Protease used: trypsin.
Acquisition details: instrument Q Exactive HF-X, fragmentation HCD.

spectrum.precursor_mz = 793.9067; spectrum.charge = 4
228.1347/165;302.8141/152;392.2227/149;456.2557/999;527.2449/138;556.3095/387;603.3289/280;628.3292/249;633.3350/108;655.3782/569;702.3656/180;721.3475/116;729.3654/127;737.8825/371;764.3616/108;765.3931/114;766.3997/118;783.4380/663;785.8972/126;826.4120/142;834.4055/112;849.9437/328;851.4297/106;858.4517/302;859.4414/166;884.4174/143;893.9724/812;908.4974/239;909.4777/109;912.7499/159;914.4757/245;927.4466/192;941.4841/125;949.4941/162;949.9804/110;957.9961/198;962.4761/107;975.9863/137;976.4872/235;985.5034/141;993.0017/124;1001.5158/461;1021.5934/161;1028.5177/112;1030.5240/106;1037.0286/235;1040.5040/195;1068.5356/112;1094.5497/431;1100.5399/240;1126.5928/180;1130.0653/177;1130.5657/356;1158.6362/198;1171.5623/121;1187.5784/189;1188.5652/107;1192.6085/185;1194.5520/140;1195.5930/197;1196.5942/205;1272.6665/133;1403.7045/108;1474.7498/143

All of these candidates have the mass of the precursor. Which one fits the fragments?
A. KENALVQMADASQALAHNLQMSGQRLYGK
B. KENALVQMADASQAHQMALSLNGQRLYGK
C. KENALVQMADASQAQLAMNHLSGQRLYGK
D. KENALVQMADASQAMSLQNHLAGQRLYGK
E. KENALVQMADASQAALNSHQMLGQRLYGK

C
How many b and y ions does each candidate match? 21 for A, 19 for B, 26 for C, 18 for D and 19 for E.

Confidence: high
Ion assignments: 228.1347 -> int. VQ | 392.2227 -> b7 2+ | 556.3095 -> b5 | 628.3292 -> y11-NH3 2+ | 655.3782 -> b6 | 702.3656 -> y12 2+ | 729.3654 -> b14 2+ | 737.8825 -> y13 2+ | 766.3997 -> b7-NH3 | 783.4380 -> b7 | 785.8972 -> y14-NH3 2+ | 849.9437 -> b16 2+ | 858.4517 -> y15 2+ | 893.9724 -> y16 2+ | 908.4974 -> y8 | 914.4757 -> b8 | 949.4941 -> y17-NH3 2+ | 957.9961 -> y17 2+ | 985.5034 -> b9 | 993.0017 -> y18-NH3 2+ | 1001.5158 -> y18 2+ | 1021.5934 -> y9 | 1028.5177 -> y19-NH3 2+ | 1037.0286 -> y19 2+ | 1094.5497 -> y20 2+ | 1100.5399 -> b10 | 1130.0653 -> y21 2+ | 1130.5657 -> y21 2+ M+1 | 1158.6362 -> y10 | 1171.5623 -> b11 | 1195.5930 -> y22 2+ | 1196.5942 -> b23-NH3 2+ | 1272.6665 -> y11 | 1403.7045 -> y12 | 1474.7498 -> y13